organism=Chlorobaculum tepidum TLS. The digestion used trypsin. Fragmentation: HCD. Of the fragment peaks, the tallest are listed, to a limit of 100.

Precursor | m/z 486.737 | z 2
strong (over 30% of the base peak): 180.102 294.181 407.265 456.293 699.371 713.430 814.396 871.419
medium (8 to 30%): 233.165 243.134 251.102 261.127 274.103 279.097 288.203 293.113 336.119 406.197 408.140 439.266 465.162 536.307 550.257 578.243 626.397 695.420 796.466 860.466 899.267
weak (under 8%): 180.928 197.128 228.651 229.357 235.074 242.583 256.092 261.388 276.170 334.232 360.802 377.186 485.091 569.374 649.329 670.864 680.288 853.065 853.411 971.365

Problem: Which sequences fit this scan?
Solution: TGDYELFK [very high, 99%]

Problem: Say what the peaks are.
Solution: b3-H2O (256.092) | b3 (274.103) | y2-H2O (276.170) | y2 (294.181) | int. GDY (336.119) | int. YEL (406.197) | y3 (407.265) | int. DYE (408.140) | int. GDYE (465.162) | y4 (536.307) | y5 (699.371) | y6 (814.396) | y7-H2O (853.411) | y7 (871.419)
Apparently also in the isolation window: IM(ox)SGIPALR (2+), giving b2 (261.127) | y2 (288.203) | y4 (456.293) | y5 (569.374) | y6 (626.397) | y7 (713.430) | y8 (860.466)